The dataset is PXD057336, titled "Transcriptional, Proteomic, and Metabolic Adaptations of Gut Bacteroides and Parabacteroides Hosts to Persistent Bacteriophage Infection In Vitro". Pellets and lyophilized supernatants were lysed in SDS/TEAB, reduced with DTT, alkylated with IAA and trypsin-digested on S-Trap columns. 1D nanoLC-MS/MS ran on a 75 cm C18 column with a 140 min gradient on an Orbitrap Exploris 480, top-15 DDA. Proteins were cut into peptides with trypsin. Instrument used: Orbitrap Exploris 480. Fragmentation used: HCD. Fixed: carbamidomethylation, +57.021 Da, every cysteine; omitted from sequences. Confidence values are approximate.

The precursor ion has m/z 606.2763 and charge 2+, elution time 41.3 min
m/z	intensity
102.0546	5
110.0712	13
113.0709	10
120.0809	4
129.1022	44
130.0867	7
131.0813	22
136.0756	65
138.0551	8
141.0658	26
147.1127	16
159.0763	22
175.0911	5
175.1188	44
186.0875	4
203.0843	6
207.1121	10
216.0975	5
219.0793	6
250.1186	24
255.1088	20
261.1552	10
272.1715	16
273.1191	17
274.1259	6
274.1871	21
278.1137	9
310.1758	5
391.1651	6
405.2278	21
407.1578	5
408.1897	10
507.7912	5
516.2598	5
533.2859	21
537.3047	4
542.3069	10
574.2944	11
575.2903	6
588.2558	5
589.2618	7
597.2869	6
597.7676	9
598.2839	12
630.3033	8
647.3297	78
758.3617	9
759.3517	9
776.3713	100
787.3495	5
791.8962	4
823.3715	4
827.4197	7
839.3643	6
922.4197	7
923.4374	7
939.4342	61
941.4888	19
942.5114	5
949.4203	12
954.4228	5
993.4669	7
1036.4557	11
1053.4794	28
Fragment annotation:
  102.0546 E immonium
  131.0813 a2
  136.0756 Y immonium
  141.0658 b2-H2O
  159.0763 b2
  175.1188 y1
  216.0975 internal-TN
  250.1186 internal-NY-CO
  255.1088 b3-H2O
  273.1191 b3
  274.1871 y2
  278.1137 internal-NY
  405.2278 y3
  407.1578 internal-NYE
  516.2598 y4-NH3
  533.2859 y4
  597.7676 precursor-NH3(2+)
  630.3033 y5-NH3
  647.3297 y5
  758.3617 y6-H2O
  759.3517 y6-NH3
  776.3713 y6
  939.4342 y7
  1036.4557 y8-NH3
  1053.4794 y8
Match: GTNYENQMVR - 99%
Modifications: none
Calculated monoisotopic mass: 1210.5401 Da
Precursor mass error: -1.7 ppm
Explained intensity: 65%
Bonds covered: 8 of 9
Measured neutral mass: 1210.538 Da
Residues the ladder does not order: G1-T2